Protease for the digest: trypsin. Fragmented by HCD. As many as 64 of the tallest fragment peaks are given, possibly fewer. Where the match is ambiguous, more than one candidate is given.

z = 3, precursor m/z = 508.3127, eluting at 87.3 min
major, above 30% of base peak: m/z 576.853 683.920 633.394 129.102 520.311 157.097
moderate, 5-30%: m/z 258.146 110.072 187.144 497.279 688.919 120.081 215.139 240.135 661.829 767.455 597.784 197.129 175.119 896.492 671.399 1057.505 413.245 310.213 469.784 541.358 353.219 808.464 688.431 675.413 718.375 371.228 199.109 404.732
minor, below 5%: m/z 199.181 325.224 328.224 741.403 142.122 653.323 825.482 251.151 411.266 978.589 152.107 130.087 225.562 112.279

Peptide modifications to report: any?
Yes, the peptide bears carbamylation on the N-terminus.

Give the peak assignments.
175.119 = y1 +R, 541.358 = y4 +PRL, 688.431 = y5 +F, 825.482 = y6 +H, 413.245 = y6++, 469.784 = y7++ +L, 520.311 = y8++ +T, 576.853 = y9++ +L, 633.394 = y10++ +L, 683.920 = y11++ +T, 157.097 = b1 +(carb)-L, 258.146 = b2 +T, 371.228 = b3 +L, 671.399 = y5-NH3, 808.464 = y6-NH3, 404.732 = y6-NH3++, 675.413 = y11-NH3++, 240.135 = b2-H2O, 353.219 = b3-H2O, 129.102 = a1, 187.144 = internal TL-CO, 197.129 = internal TL-H2O, 215.139 = internal TL, 251.151 = internal LH, 310.213 = internal TLL-H2O, 328.224 = internal TLL, 110.072 = Imm-H, 120.081 = Imm-F

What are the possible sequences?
{"(carb)-LTLLTLHFPRLR": "confident"}